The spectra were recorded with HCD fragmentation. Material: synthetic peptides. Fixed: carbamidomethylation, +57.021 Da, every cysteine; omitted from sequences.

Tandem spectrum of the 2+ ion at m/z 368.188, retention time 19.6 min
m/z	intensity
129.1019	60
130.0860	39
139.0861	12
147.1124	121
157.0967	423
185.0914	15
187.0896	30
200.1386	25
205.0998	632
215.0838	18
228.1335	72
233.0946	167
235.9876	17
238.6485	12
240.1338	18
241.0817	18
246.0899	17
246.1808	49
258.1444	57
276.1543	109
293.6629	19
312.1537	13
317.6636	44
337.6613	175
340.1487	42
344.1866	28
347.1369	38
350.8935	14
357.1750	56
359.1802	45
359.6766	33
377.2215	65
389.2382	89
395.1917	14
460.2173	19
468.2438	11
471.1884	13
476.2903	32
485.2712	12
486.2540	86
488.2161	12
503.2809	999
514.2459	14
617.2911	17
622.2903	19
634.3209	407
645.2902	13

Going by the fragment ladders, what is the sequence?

The precursor m/z of 368.188 at charge 2+ translates to a neutral mass of 734.361 Da.

y-ion series, C-terminus onward, starting at 19.018 (water plus a proton):
y1 147.1124: +128.0946 = K
y2 276.1543: +129.0419 = E
y3 389.2382: +113.0839 = L/I
y4 503.2809: +114.0427 = N
y5 634.3209: +131.0400 = M
Step from the final y ion to the whole peptide (MH+): 101.05 = T

b series read N-terminus first; origin at a proton (1.007):
b2 233.0946: +232.0873 = a gap that may be M + T (this step gives no order)
b3 347.1369: +114.0423 = N
b4 460.2173: +113.0804 = L/I
Remaining mass between the last b ion and MH+ - H2O: 257.14 = a gap that may be E + K, or R + T (this step gives no order)

The spectrum is assigned to TMNLEK, calculated mass 734.363 Da. The mass differences alone cannot distinguish L from I.

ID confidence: firm, 99%
Assigned peaks:
m/z 147.1124: y1
m/z 276.1543: y2
m/z 389.2382: y3
m/z 503.2809: y4
m/z 634.3209: y5
m/z 317.6636: y5^2+
m/z 233.0946: b2
m/z 347.1369: b3
m/z 460.2173: b4
m/z 129.1019: y1-H2O
m/z 130.0860: y1-NH3
m/z 258.1444: y2-H2O
m/z 485.2712: y4-H2O
m/z 486.2540: y4-NH3
m/z 617.2911: y5-NH3
m/z 215.0838: b2-H2O
m/z 205.0998: a2
m/z 359.1802: precursor-H2O^2+
m/z 359.6766: precursor-NH3^2+
m/z 200.1386: internal-NL-CO
m/z 228.1335: internal-NL
m/z 246.0899: internal-MN
m/z 357.1750: internal-NLE
m/z 488.2161: internal-MNLE